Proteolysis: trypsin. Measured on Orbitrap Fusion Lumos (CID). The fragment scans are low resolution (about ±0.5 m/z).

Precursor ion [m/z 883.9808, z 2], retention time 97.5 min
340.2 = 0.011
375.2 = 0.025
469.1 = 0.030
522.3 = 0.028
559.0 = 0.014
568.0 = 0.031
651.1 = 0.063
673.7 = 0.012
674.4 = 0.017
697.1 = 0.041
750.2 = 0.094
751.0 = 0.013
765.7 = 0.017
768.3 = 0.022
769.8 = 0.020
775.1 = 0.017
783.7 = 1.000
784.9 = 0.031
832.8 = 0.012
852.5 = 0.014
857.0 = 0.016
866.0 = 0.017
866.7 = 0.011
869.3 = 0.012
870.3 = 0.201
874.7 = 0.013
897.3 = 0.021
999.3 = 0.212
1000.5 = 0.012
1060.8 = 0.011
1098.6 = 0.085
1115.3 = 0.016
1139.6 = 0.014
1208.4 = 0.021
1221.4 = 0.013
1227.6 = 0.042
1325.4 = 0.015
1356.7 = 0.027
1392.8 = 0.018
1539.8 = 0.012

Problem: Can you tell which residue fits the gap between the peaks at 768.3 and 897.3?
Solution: It works out to 129.0, which fits glutamate (E) (residue mass 129.0).

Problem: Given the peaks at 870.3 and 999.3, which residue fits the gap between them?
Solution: The residue matching the gap of 129.0 is glutamate (E), residue mass 129.0.

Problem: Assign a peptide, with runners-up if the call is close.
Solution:
- SIPIEEVEPVDAIVTR (confidence 99%)

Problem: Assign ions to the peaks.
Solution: 375.2: y3, 522.3: b5-18, 651.1: b6-18, 750.2: b7-18, 751.0: b7-18 isotope, 768.3: b7, 783.7: y14^2, 870.3: y8, 897.3: b8, 999.3: y9, 1000.5: y9 isotope, 1098.6: y10, 1208.4: b11, 1227.6: y11, 1356.7: y12

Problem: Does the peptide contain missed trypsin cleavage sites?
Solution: It has none.